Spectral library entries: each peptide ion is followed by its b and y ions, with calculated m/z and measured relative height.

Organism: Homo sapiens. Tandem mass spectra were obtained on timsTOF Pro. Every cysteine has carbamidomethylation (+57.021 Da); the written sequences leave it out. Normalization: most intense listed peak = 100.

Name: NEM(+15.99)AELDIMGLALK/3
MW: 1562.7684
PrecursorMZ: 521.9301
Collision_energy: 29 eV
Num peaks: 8
316.694 100 y6²⁺
591.208 69 b5
632.380 75 y6
704.292 36 b6
745.464 87 y7
819.319 63 b7
932.403 34 b8
973.575 54 y9

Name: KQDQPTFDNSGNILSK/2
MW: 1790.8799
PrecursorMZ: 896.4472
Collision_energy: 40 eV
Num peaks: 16
347.229 100 y3
372.188 62 b3
460.313 29 y4
500.246 30 b4
574.356 41 y5
597.299 41 b5
698.347 33 b6
718.409 8 y7
832.452 34 y8
845.415 20 b7
947.479 13 y9
960.442 22 b8
1074.485 22 b9
1161.517 8 b10
1292.648 16 y12
1535.734 27 y14

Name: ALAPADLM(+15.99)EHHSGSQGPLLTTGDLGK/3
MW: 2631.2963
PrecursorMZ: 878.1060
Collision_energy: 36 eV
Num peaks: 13
256.166 75 b3
424.255 31 b5
590.314 48 y6
645.301 100 b12²⁺
691.362 14 y7
717.328 73 b14²⁺
804.446 42 y8
852.937 60 y17²⁺
914.936 31 b18²⁺
971.478 32 b19²⁺
1014.583 12 y10
1189.076 99 y23²⁺
1224.595 69 y24²⁺

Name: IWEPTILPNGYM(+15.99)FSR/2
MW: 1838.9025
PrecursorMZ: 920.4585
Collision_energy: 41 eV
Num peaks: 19
262.151 16 y2
300.171 62 b2
429.213 100 b3
526.266 39 b4
556.255 35 y4
627.314 27 b5
719.318 13 y5
740.398 26 b6
776.340 7 y6
853.482 36 b7
890.383 27 y7
950.535 27 b8
987.435 70 y8
1064.578 17 b9
1100.519 25 y9
1213.603 12 y10
1314.651 26 y11
1411.704 12 y12
1540.746 18 y13

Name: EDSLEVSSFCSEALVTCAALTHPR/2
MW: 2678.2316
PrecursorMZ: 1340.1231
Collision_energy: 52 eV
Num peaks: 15
272.172 57 y2
332.109 100 b3
409.231 42 y3
445.193 99 b4
510.278 57 y4
574.235 52 b5
623.362 70 y5
694.399 71 y6
765.437 54 y7
925.467 52 y8
1026.515 56 y9
1125.583 57 y10
1154.467 63 b10
1238.667 51 y11
1370.542 35 b12

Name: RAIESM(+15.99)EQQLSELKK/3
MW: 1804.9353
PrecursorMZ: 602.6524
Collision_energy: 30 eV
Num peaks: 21
275.208 38 y2
341.230 71 b3
388.292 20 y3
417.195 48 b7²⁺
423.258 39 y7²⁺
470.272 61 b4
481.224 55 b8²⁺
487.287 43 y8²⁺
517.334 7 y4
545.253 51 b9²⁺
557.304 80 b5
601.795 46 b10²⁺
604.366 90 y5
668.842 43 y11²⁺
704.340 100 b6
717.451 61 y6
733.364 23 y12²⁺
833.382 66 b7
845.509 89 y7
961.441 30 b8
1102.610 37 y9

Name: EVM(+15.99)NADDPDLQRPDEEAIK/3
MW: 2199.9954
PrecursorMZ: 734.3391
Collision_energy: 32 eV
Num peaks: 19
260.197 22 y2
331.234 13 y3
376.154 36 b3
401.203 20 y7²⁺
460.277 23 y4
490.197 23 b4
543.283 8 y9²⁺
561.234 21 b5
589.319 23 y5
599.825 18 y10²⁺
705.865 100 y12²⁺
763.378 15 y13²⁺
801.399 12 y7
820.892 67 y14²⁺
856.410 31 y15²⁺
871.370 43 b15²⁺
913.432 27 y16²⁺
986.949 19 y17²⁺
1198.643 5 y10

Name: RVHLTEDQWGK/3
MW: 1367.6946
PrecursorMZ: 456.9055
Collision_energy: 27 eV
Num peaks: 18
256.177 49 b2
304.187 75 b5²⁺
368.709 34 b6²⁺
390.214 76 y3
393.236 100 b3
426.222 41 b7²⁺
432.198 61 y7²⁺
490.251 75 b8²⁺
506.320 32 b4
518.272 6 y4
607.367 7 b5
633.299 45 y5
736.410 27 b6
762.342 34 y6
851.437 63 b7
863.389 70 y7
976.473 25 y8
979.496 16 b8

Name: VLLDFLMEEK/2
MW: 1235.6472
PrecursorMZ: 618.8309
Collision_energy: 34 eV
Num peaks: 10
213.160 62 b2
276.155 52 y2
405.198 69 y3
536.238 100 y4
588.339 12 b5
649.323 40 y5
796.391 67 y6
911.418 85 y7
1024.502 78 y8
1137.586 72 y9

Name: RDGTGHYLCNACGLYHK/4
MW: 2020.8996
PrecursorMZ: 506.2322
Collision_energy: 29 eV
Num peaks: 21
284.172 43 y2
312.646 51 b6²⁺
389.189 10 y6²⁺
394.178 100 b7²⁺
430.204 29 b4
447.235 18 y3
450.720 26 b8²⁺
487.226 45 b5
530.735 43 b9²⁺
560.319 12 y4
587.757 36 b10²⁺
617.341 53 y5
618.287 5 y10²⁺
623.275 33 b11²⁺
624.285 25 b6
777.371 34 y6
787.348 28 b7
788.343 7 b14²⁺
847.382 28 y14²⁺
900.432 14 b8
1174.506 12 b10

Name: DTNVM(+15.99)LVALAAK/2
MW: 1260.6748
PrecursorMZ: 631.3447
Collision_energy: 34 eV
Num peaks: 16
218.150 49 y2
289.187 46 y3
331.125 63 b3
402.271 55 y4
430.193 27 b4
473.308 58 y5
572.377 100 y6
577.229 29 b5
685.461 73 y7
690.313 9 b6
789.381 15 b7
832.496 75 y8
860.418 20 b8
931.565 16 y9
973.502 4 b9
1045.607 34 y10

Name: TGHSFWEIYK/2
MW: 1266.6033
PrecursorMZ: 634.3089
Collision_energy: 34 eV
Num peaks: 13
296.135 51 b3
310.176 72 y2
383.167 35 b4
423.260 25 y3
530.236 100 b5
552.303 34 y4
716.315 28 b6
738.382 29 y5
845.358 38 b7
885.451 16 y6
958.442 22 b8
972.483 31 y7
1109.542 27 y8

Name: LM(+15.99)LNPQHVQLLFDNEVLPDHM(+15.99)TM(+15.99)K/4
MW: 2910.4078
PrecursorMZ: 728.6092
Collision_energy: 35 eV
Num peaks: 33
261.127 52 b2
294.148 100 y2
340.149 54 y5²⁺
374.211 36 b3
446.189 75 y7²⁺
488.254 30 b4
502.731 74 y8²⁺
539.279 55 b9²⁺
542.231 55 y4
552.265 84 y9²⁺
585.307 52 b5
595.821 36 b10²⁺
616.786 48 y10²⁺
652.363 55 b11²⁺
679.290 37 y5
713.365 42 b6
725.897 30 b12²⁺
783.411 81 b13²⁺
794.317 46 y6
804.855 52 y13²⁺
840.432 50 b14²⁺
850.424 36 b7
891.370 94 y7
949.492 38 b8
954.488 21 b16²⁺
981.969 65 y16²⁺
1004.454 41 y8
1077.551 10 b9
1164.062 27 y19²⁺
1190.635 50 b10
1309.641 9 b22²⁺
1461.635 21 y12
1565.814 37 b13